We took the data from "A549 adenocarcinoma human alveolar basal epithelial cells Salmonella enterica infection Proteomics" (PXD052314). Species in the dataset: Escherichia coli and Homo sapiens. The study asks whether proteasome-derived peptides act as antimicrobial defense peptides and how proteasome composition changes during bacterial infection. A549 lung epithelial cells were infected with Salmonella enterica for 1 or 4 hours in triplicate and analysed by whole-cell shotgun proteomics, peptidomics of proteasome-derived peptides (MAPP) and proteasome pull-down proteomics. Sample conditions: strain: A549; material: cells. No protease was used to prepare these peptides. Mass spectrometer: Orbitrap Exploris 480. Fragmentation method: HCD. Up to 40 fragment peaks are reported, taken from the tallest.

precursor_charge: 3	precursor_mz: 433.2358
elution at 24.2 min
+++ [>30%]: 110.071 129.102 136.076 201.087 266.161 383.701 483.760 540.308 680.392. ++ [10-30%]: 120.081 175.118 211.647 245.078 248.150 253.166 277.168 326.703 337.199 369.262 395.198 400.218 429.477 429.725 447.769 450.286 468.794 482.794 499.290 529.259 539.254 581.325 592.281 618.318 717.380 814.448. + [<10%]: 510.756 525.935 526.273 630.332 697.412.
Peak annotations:
imm. H: 110.071
y2-H2O: 201.087
b2-H2O: 248.150
b2: 266.161
b3: 337.199
int. KGVD: 400.218
b4: 450.286
b9²⁺: 482.794
b10²⁺: 540.308
b5: 581.325
y6: 618.318
b6: 680.392
y7: 717.380
Proposed peptide: HKAIMVKGVDEA
Confidence in the match: firm, 99%
Molecular formula: C56H96N16O17S | Mass error: -0.3 ppm | Explained intensity: 38% | Backbone bonds with an ion: 7 of 11 | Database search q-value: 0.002 | Source protein: Annexin A1 (ANXA1, P04083) | Protein positions: 52-63